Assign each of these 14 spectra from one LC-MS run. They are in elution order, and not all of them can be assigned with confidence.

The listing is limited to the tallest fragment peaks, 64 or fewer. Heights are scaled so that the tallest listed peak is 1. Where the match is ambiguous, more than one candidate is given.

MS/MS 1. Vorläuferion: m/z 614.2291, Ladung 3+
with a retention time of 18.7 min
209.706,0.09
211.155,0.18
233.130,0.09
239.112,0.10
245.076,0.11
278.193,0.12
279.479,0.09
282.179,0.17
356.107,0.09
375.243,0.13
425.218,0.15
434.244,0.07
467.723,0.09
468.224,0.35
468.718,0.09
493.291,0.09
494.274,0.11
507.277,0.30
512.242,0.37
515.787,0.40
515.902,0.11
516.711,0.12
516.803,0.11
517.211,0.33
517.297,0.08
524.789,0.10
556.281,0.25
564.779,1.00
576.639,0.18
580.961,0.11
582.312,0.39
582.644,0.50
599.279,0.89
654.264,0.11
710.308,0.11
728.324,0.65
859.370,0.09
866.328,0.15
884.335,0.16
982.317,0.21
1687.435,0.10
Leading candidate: S[Phospho]TSSHGTDEMESSSYR 0.25; else STS[Phospho]SHGTDEMESSSYR 0.25; else STSS[Phospho]HGTDEMESSSYR 0.20; else ST[Phospho]SSHGTDEMESSSYR 0.15
Observed mass: 1839.665 Da
Labelled peaks (top candidate):
ion	m/z
y3	425.218
y4	512.242
y5	599.279
y6-H2O	710.308
y6	728.324
y7	859.370
b9-H3PO4	884.335
b9	982.317

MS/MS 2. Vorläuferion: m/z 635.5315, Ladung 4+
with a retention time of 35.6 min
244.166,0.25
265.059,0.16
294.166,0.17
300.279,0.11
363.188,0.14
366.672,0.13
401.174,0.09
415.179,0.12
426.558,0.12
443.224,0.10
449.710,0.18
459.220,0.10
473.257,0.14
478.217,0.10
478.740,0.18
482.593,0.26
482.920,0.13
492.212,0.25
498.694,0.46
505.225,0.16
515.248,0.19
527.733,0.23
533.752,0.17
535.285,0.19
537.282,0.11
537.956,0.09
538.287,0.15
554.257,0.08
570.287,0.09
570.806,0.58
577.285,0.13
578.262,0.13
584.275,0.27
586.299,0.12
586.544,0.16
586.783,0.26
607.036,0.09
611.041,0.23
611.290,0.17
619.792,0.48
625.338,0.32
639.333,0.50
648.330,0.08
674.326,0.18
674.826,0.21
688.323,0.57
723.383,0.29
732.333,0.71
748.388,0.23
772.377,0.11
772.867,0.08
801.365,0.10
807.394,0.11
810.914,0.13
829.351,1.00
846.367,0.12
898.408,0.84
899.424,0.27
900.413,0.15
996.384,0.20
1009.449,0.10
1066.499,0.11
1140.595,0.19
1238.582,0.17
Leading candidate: RHS[Phospho]ASNLHALAHPAPS[Phospho]PGSC[Carbamidomethyl]SPK 0.70; else RHSAS[Phospho]NLHALAHPAPS[Phospho]PGSC[Carbamidomethyl]SPK 0.30
Taxon: Homo sapiens
Observed mass: 2538.097 Da
Labelled peaks (top candidate):
ion	m/z
y2	244.166
PS[Phospho] internal	265.059
b2	294.166
b3-H3PO4	363.188
y7 2+	366.672
b7-NH3 2+	415.179
b8-H3PO4 2+	443.224
y9-H3PO4 2+	449.710
b12 3+	459.220
b9-H3PO4 2+	478.740
b8 2+	492.212
y9 2+	498.694
b14 3+	515.248
b9 2+	527.733
y11-H3PO4 2+	533.752
b10-H3PO4 2+	535.285
b11-H3PO4 2+	570.806
y5	578.262
b10 2+	584.275
precursor-H3PO4 4+	611.041
b11-NH3 2+	611.290
b11 2+	619.792
b12-H3PO4 2+	639.333
b12 2+	688.323
b14-H3PO4 2+	723.383
y7	732.333
b7-H3PO4	748.388
b14 2+	772.377
y8-H3PO4	801.365
b7	846.367
y9-H3PO4	898.408
y9	996.384
y11-H3PO4	1066.499
b11-H3PO4	1140.595
b11	1238.582

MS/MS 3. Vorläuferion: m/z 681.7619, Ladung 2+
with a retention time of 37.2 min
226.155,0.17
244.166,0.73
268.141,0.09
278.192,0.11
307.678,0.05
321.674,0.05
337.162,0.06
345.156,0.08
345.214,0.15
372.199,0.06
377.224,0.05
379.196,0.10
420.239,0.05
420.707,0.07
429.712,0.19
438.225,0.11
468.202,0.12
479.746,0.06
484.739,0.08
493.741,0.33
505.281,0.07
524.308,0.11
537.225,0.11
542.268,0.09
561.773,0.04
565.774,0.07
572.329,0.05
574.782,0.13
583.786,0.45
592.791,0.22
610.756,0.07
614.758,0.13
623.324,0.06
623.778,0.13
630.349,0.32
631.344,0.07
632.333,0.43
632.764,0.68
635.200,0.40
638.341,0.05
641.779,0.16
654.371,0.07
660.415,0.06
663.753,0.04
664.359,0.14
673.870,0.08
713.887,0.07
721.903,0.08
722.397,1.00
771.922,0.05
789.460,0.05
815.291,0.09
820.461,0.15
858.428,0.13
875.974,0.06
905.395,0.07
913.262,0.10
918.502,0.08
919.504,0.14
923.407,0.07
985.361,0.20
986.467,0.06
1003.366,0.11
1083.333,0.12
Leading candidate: [Gln->pyro-Glu]-QRS[Phospho]MS[Phospho]PTSTPK 0.99
Formula: C49H85N15O24P2S
Mass error: +0.3 ppm
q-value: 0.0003
Taxon: Homo sapiens
Observed mass: 1361.509 Da
Order taken from the database: Q1-R2, S3-S5, P6-S8, P10-K11
Labelled peaks:
ion	m/z
y2-H2O	226.155
y2	244.166
b2	268.141
b3-H3PO4	337.162
y3	345.214
b4-H3PO4	468.202
y6	630.349
precursor-H3PO4 2+	632.764
b5-H3PO4	635.200
b7-H2O	913.262

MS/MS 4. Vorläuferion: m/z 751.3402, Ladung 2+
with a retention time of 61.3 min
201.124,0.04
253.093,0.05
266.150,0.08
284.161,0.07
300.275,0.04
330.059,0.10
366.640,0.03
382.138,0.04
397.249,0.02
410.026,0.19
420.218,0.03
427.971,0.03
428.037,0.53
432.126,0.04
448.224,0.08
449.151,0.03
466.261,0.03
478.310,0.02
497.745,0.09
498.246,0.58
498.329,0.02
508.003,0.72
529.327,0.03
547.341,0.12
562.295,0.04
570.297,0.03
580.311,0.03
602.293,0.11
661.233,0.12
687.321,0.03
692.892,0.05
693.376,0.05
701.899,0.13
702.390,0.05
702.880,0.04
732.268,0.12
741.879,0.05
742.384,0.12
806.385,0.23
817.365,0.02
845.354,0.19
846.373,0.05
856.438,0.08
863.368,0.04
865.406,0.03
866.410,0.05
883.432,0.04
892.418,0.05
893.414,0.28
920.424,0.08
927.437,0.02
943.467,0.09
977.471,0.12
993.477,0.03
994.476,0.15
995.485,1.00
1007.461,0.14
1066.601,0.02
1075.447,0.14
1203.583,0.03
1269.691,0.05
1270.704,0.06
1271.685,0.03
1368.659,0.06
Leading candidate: VTT[Phospho]LSNPM[Oxidation]AASASR 0.90
Formula: C57H101N18O25PS
Mass error: +1.0 ppm
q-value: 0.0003
Observed mass: 1500.666 Da
Order taken from the database: V1-T2, P7-M8, S11-R14
Labelled peaks:
ion	m/z
b2	201.124
b3-H3PO4	284.161
b3	382.138
b4-H3PO4	397.249
y4	420.218
y6	562.295
y12-H3PO4 2+	602.293
y8-CH4SO	742.384
y8	806.385
y9	920.424
y10	1007.461
y12-H3PO4	1203.583

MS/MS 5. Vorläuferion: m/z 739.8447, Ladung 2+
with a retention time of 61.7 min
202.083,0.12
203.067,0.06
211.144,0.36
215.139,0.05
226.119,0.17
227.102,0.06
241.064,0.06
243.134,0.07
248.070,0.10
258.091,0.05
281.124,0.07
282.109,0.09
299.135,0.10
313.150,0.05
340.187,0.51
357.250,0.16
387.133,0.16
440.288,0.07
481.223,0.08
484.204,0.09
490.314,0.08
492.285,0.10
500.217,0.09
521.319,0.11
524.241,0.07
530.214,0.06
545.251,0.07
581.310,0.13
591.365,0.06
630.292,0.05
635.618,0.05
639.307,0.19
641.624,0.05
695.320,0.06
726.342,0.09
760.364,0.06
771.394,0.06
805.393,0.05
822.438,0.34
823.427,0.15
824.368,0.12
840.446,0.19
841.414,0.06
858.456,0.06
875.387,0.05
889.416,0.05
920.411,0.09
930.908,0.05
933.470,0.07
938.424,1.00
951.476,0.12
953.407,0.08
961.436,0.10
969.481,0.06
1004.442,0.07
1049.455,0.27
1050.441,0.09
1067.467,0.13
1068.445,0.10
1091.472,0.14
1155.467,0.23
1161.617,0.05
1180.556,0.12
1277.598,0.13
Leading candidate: NSPLEPDTST[Phospho]PLK 0.85; else NSPLEPDTS[Phospho]TPLK 0.10; else NSPLEPDT[Phospho]STPLK 0.05
Formula: C60H100N15O26P
Mass error: +3.2 ppm
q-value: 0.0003
Taxon: Homo sapiens
Observed mass: 1477.675 Da
Order taken from the database: N1-S2, P6-D7, T8-T10, P11-K13
Labelled peaks (top candidate):
ion	m/z
b2	202.083
b3-H2O	281.124
b3-NH3	282.109
b3	299.135
PLE internal	340.187
y3	357.250
y4-H3PO4	440.288
b5-NH3	524.241
y11 2+	639.307
y6	726.342
y8-H3PO4	840.446
y8-H2O	920.411
y8	938.424
y9-H3PO4	969.481
y9-H2O	1049.455
y9-NH3	1050.441
y9	1067.467
y10	1180.556
y11	1277.598

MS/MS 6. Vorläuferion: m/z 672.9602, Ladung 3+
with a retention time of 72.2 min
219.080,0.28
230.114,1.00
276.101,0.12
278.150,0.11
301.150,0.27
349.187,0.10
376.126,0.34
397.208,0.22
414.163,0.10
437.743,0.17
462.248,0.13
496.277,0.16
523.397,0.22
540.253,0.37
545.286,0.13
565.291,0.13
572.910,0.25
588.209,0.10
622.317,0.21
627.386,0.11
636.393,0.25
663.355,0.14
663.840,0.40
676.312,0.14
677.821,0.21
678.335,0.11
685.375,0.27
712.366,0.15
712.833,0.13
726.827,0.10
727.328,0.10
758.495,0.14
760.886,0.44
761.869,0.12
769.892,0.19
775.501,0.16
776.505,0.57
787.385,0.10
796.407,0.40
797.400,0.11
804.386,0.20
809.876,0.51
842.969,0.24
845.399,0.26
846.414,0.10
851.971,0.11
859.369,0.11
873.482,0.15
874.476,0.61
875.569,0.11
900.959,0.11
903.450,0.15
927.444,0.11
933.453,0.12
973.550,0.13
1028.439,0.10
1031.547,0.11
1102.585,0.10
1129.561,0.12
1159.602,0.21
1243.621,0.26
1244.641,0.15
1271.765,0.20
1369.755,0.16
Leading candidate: TQAPPT[Phospho]PDKVQMT[Phospho]WTR 0.98
Formula: C81H131N23O31P2S
Mass error: +0.5 ppm
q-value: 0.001
Taxon: Homo sapiens
Observed mass: 2015.859 Da
Order taken from the database: T1-Q2, P4-T13, W14-R16
Labelled peaks:
ion	m/z
b2	230.114
b3	301.150
PPT[Phospho] internal	376.126
y3	462.248
y4-H3PO4	545.286
y13 3+	572.910
PPT[Phospho]PD internal	588.209
y10-H3PO4 2+	622.317
y5-H3PO4	676.312
y11-H3PO4 2+	712.833
y6-H3PO4	804.386
y13-H3PO4 2+	809.876
y14-H3PO4 2+	845.399
y7-H3PO4	903.450
y8-H3PO4	1031.547
y10-H3PO4	1243.621

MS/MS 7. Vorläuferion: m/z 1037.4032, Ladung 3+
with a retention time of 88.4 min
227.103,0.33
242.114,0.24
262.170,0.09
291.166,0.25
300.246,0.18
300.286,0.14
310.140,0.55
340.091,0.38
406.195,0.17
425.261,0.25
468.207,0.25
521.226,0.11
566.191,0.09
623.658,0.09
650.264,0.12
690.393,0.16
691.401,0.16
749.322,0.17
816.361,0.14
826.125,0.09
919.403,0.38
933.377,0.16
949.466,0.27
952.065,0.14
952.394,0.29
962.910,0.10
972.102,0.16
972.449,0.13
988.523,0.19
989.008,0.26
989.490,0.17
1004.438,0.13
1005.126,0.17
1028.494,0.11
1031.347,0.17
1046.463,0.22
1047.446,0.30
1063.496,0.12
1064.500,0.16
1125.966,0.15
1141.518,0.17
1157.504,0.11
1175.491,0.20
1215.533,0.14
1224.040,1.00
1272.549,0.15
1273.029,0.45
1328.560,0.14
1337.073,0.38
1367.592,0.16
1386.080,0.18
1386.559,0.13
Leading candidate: SAT[Phospho]PEPVTDNRDVEDMELS[Phospho]DVEDDGSK 0.50; else S[Phospho]ATPEPVTDNRDVEDMELS[Phospho]DVEDDGSK 0.40
Taxon: Homo sapiens
Observed mass: 3109.188 Da
Labelled peaks (top candidate):
ion	m/z
PE internal	227.103
b3-H3PO4	242.114
y3	291.166
b3	340.091
y4	406.195
b5-H3PO4	468.207
y5	521.226
b5	566.191
y6	650.264
y7	749.322
y9-H3PO4	933.377
y9	1031.347
y10-H3PO4	1046.463
y20-H3PO4 2+	1125.966
y11-H3PO4	1175.491
y22-H3PO4 2+	1224.040
y22 2+	1273.029
y23-H2O 2+	1328.560
y24-H3PO4 2+	1337.073
y24 2+	1386.080

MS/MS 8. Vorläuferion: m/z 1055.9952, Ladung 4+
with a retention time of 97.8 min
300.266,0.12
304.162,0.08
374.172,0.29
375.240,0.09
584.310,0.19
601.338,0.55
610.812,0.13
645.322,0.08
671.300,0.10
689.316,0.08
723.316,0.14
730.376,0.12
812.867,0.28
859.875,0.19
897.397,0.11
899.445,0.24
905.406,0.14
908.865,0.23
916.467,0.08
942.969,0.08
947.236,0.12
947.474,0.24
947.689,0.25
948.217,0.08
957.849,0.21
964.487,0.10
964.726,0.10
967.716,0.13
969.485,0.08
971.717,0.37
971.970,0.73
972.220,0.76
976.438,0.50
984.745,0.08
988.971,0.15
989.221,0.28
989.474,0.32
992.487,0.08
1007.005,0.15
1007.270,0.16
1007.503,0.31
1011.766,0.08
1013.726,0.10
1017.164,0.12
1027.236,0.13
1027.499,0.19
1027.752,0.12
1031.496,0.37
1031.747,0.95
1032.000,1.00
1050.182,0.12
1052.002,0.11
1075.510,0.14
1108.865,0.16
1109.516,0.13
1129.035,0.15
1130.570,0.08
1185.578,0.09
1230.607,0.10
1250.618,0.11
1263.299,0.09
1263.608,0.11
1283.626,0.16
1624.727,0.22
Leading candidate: AVS[Phospho]PPHLDGPPSPRS[Phospho]PVIGSEVFLPNSNHVASGAGEAEER 0.45; else AVS[Phospho]PPHLDGPPS[Phospho]PRSPVIGSEVFLPNSNHVASGAGEAEER 0.40
Taxon: Homo sapiens
Observed mass: 4219.952 Da
Labelled peaks (top candidate):
ion	m/z
y2	304.162
y16 2+	812.867
b8	897.397
y9	905.406
y18 2+	942.969
y37 4+	971.717
y37 4+ 13C	971.970
y37 4+ 13C2	972.220
y10	976.438
y19 2+	992.487
precursor-H3PO4 4+	1031.496
precursor-H3PO4 4+ 13C	1031.747
precursor-H3PO4 4+ 13C2	1032.000
y11	1075.510
y32 3+	1108.865
y22 2+	1129.035
y23 2+	1185.578
y35 3+	1230.607
b37 3+	1263.608
y25 2+	1283.626
y16	1624.727

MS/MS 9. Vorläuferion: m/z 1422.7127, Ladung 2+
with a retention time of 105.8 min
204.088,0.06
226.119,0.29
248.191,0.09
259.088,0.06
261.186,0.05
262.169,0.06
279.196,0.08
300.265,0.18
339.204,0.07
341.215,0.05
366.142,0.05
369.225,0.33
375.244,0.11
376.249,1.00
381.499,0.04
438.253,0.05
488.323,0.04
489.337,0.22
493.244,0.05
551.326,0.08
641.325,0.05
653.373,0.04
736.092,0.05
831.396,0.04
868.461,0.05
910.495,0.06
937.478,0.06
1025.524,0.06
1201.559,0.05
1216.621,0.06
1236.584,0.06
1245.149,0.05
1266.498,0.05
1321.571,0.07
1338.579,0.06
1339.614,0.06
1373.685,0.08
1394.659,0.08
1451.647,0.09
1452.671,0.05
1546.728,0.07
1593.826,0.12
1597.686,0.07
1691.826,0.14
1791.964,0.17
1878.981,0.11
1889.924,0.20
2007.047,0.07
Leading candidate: ASVGPLQSGASPTPSISASASTLQLS[Phospho]PPR 0.90
Formula: C118H199N34O45P
Mass error: +1.5 ppm
Taxon: Homo sapiens
Observed mass: 2843.411 Da
Order taken from the database: A1-Q7, S8-A10, P12-T13, P14-I16, S17-A18, S19-S26, P27-R29
Labelled peaks:
ion	m/z
y3	369.225
y4-H3PO4	438.253
y5-H3PO4	551.326
b7	653.373
b10	868.461
b11-H2O	937.478
y25-H3PO4 2+	1216.621
y11	1236.584
y26-H3PO4 2+	1245.149
y13	1394.659
y16-H3PO4	1593.826
y16	1691.826
y18-H3PO4	1791.964
y19-H3PO4	1878.981
y18	1889.924
y21-H3PO4	2007.047

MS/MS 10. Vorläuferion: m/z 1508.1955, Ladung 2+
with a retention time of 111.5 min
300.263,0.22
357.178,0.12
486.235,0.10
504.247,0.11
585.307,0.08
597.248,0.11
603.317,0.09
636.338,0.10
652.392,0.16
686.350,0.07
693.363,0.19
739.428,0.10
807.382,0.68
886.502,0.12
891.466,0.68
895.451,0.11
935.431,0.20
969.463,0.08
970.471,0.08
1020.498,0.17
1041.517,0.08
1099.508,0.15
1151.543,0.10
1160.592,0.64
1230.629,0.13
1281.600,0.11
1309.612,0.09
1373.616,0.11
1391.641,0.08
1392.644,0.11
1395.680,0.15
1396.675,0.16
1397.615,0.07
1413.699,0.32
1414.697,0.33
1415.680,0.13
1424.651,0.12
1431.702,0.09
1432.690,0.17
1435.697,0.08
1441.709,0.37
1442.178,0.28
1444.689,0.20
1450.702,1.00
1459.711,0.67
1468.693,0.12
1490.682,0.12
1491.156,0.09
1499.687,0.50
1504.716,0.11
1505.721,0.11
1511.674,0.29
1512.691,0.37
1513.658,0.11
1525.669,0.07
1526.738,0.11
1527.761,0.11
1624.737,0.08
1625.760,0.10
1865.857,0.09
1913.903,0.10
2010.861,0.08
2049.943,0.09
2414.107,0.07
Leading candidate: ELNFVTDSVEQELPSS[Phospho]PKQPIC[Carbamidomethyl]FDR 0.85; else ELNFVTDSVEQELPS[Phospho]SPKQPIC[Carbamidomethyl]FDR 0.05
Formula: C128H200N33O47PS
Mass error: +1.1 ppm
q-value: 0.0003
Taxon: Homo sapiens
Observed mass: 3014.376 Da
Order taken from the database: E1-N3, T6-E12, P14-S16, P17-K18, P20-I21, C22-R25
Labelled peaks (top candidate):
ion	m/z
b3	357.178
b4-H2O	486.235
b4	504.247
b5-H2O	585.307
y4	597.248
b5	603.317
b6-H2O	686.350
y6	807.382
y7	935.431
y9	1160.592
b22-NH3 2+	1281.600
b12-H2O	1373.616
b12	1391.641
b12 13C	1392.644
y11-NH3	1397.615
y12-H3PO4	1413.699
y12-H3PO4 13C	1414.697
precursor-NH3 2+	1499.687
b13	1504.716
b13 13C	1505.721
y12	1511.674
y13	1624.737

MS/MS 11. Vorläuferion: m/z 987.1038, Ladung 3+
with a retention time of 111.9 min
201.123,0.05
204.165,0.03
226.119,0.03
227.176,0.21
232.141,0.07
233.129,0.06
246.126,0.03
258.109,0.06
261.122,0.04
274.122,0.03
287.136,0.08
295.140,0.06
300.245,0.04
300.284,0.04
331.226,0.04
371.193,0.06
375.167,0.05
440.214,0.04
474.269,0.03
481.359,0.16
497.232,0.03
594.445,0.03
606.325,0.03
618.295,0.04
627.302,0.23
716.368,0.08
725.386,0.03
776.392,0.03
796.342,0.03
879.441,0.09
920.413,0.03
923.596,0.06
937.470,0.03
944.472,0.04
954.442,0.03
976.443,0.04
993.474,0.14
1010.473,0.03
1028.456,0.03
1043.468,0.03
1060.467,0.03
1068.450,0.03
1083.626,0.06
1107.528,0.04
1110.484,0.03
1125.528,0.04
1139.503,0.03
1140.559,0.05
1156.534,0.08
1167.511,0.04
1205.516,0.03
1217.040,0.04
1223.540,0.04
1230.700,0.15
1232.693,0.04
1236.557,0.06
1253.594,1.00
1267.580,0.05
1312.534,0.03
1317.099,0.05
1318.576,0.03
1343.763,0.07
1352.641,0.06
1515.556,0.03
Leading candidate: TSS[Phospho]ISGPLS[Phospho]PAYTGQVPYNYNQLEGR 0.30; else TS[Phospho]SISGPLS[Phospho]PAYTGQVPYNYNQLEGR 0.30; else TSSIS[Phospho]GPLS[Phospho]PAYTGQVPYNYNQLEGR 0.20; else T[Phospho]SSISGPLS[Phospho]PAYTGQVPYNYNQLEGR 0.10
Taxon: Homo sapiens
Observed mass: 2958.290 Da
Labelled peaks (top candidate):
ion	m/z
IS internal	201.123
y2	232.141
PY-CO internal	233.129
b3-H3PO4	258.109
PY internal	261.122
TGQ internal	287.136
b4-H3PO4	371.193
PYN internal	375.167
y7 2+	440.214
y4	474.269
y8 2+	497.232
y10-H2O 2+	618.295
y10 2+	627.302
y6	716.368
b8-H3PO4	725.386
y7	879.441
precursor-H3PO4 3+	954.442
y8-NH3	976.443
y8	993.474
b11-H3PO4	1060.467
y19 2+	1125.528
y9-NH3	1139.503
y9	1156.534
b12-H3PO4	1223.540
y10-NH3	1236.557
y10	1253.594
y11	1352.641

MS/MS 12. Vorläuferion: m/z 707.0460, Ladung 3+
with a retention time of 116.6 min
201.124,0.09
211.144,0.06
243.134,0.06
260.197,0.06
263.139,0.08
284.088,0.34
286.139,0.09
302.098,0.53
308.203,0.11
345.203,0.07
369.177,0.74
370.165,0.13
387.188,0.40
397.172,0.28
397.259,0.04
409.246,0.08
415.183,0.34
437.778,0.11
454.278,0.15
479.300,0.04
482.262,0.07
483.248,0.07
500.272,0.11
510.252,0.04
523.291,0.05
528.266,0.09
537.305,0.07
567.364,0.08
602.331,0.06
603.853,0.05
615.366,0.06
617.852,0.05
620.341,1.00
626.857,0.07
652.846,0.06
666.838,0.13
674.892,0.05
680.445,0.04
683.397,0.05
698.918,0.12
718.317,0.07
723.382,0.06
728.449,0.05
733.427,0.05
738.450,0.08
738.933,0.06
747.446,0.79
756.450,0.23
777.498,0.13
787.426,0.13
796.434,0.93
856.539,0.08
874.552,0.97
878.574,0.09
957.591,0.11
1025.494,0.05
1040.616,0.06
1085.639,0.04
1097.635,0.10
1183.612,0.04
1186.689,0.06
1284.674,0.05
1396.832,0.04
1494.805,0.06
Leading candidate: EGDIIPPLTGAT[Phospho]PPLIGHLK 0.98
Formula: C94H156N23O30P
Mass error: +1.7 ppm
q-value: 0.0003
Taxon: Homo sapiens
Observed mass: 2118.116 Da
Order taken from the database: E1-D3, P7-L8, T9-T12, L19-K20
Labelled peaks:
ion	m/z
IP internal	211.144
y2	260.197
b3-H2O	284.088
GDI internal	286.139
b3	302.098
a4	387.188
b4-H2O	397.172
y3	397.259
PPLT internal	409.246
b4	415.183
y8 2+	437.778
y4	454.278
y9-H3PO4 2+	479.300
a5	500.272
b5-H2O	510.252
b5	528.266
PPLTGA internal	537.305
y5	567.364
PPLIGH internal	615.366
y6	680.445
y14-H3PO4 2+	698.918
y15-H3PO4 2+	747.446
y7	777.498
y15-H2O 2+	787.426
y15 2+	796.434
y8	874.552
y9-H3PO4	957.591
y11-H3PO4	1085.639
y12-H3PO4	1186.689
y12	1284.674
y14-H3PO4	1396.832
y14	1494.805

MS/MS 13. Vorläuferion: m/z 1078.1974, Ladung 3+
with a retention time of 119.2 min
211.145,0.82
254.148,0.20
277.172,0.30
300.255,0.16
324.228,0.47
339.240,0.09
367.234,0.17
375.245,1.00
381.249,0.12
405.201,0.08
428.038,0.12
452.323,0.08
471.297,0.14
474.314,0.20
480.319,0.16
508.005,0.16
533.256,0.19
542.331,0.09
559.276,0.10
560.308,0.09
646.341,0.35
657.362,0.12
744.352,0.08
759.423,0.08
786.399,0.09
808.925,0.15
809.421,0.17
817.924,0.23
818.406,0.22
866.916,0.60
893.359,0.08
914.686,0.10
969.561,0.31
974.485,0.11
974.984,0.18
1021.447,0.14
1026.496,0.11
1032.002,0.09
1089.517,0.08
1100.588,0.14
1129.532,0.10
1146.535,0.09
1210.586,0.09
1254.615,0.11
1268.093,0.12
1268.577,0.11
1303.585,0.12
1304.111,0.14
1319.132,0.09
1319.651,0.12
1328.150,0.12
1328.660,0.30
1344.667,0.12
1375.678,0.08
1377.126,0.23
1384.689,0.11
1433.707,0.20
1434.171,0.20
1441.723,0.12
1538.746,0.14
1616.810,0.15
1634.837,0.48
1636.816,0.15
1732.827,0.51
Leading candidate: GVPIIFADELDDSKPPPS[Phospho]SSMPLILQEEK 0.35; else GVPIIFADELDDSKPPPSSS[Phospho]MPLILQEEK 0.35; else GVPIIFADELDDSKPPPSS[Phospho]SMPLILQEEK 0.30
Taxon: Homo sapiens
Observed mass: 3231.570 Da
Labelled peaks (top candidate):
ion	m/z
b3	254.148
PII internal	324.228
a4	339.240
b4	367.234
y3	405.201
a5	452.323
PIIF internal	471.297
b5	480.319
y4	533.256
PIIFA internal	542.331
y5	646.341
PIIFAD internal	657.362
y6	759.423
y15-H3PO4 2+	817.924
y15 2+	866.916
y8	969.561
y17 2+	974.485
y17 2+ 13C	974.984
y18 2+	1032.002
y19 2+	1089.517
y9	1100.588
y21 2+	1210.586
y23-H3PO4 2+	1254.615
y22 2+	1268.093
y23 2+	1303.585
y24-H3PO4 2+	1328.150
y24-H3PO4 2+ 13C	1328.660
y24 2+	1377.126
y25-H3PO4 2+	1384.689
y13	1538.746
y15-H3PO4	1634.837
y15	1732.827

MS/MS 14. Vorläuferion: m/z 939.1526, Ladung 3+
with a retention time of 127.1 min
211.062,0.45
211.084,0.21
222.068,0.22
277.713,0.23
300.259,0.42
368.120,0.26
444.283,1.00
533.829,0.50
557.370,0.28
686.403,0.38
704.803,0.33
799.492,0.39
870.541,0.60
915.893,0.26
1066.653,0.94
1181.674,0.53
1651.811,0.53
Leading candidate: SLS[Phospho]PDEERLVSDIIDPVALEIPLSK 0.60; else S[Phospho]LSPDEERLVSDIIDPVALEIPLSK 0.25
Taxon: Homo sapiens
Observed mass: 2814.436 Da
Labelled peaks (top candidate):
ion	m/z
b3	368.120
y4	444.283
y10 2+	533.829
y5	557.370
y6	686.403
b12 2+	704.803
y7	799.492
y8	870.541
y10	1066.653
y11	1181.674
b15-H3PO4	1651.811

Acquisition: organism=Homo sapiens. Enzyme: trypsin. Acquisition details: instrument Q Exactive HF-X, fragmentation HCD.